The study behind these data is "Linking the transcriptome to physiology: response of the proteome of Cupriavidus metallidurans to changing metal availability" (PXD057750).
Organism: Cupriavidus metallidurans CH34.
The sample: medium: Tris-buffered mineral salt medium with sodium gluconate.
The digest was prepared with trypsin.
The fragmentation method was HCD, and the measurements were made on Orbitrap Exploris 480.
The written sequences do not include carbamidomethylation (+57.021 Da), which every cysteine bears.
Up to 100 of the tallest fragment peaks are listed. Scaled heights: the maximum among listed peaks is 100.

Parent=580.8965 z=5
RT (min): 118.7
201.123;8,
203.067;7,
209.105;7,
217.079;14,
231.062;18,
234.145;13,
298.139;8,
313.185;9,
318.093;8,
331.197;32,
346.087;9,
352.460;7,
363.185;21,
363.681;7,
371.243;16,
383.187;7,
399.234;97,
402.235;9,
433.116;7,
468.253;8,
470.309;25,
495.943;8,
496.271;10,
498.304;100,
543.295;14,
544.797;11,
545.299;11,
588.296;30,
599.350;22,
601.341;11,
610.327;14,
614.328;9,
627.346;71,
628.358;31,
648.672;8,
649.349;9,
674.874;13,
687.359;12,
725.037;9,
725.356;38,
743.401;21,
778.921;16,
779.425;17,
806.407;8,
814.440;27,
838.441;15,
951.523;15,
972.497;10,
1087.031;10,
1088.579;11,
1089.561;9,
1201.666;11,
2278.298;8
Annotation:
| m/z | ion |
|---|---|
| 234.145 | y2 |
| 331.197 | y3 |
| 402.235 | y4 |
| 588.296 | y6 |
| 725.356 | y7 |
| 363.185 | y7²⁺ |
| 838.441 | y8 |
| 951.523 | y9 |
| 1088.579 | y10 |
| 544.797 | y10²⁺ |
| 1201.666 | y11 |
| 601.341 | y11²⁺ |
| 674.874 | y12²⁺ |
| 743.401 | y13²⁺ |
| 495.943 | y13³⁺ |
| 778.921 | y14²⁺ |
| 814.440 | y15²⁺ |
| 543.295 | y15³⁺ |
| 1087.031 | y20²⁺ |
| 725.037 | y20³⁺ |
| 399.234 | b3 |
| 498.304 | b4 |
| 627.346 | b5 |
| 313.185 | y3-H2O |
| 610.327 | b5-NH3 |
| 371.243 | a3 |
| 470.309 | a4 |
| 599.350 | a5 |
| 201.123 | SI internal |
| 203.067 | DS internal |
| 209.105 | AH internal |
| 231.062 | DD internal |
| 298.139 | EAP internal |
| 318.093 | DDS internal |
| 346.087 | DDD internal |
| 545.299 | y10²⁺+i |
| 779.425 | y14²⁺+i |
Assignment: RIEVETDDDSIAAHFLHLLHGEAPSK
P(correct): 0.99
Mods: none
Calculated monoisotopic mass: 2899.4464 Da
Share of listed intensity explained: 83%
Cleavages seen: 17 of 25
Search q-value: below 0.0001
Protein: Citrate synthase (prpC, Q1LN07)
Residues: 155-180
Organism: Cupriavidus metallidurans
Order not shown by the fragments: R1-E3, D7-I11, G21-E22, S25-K26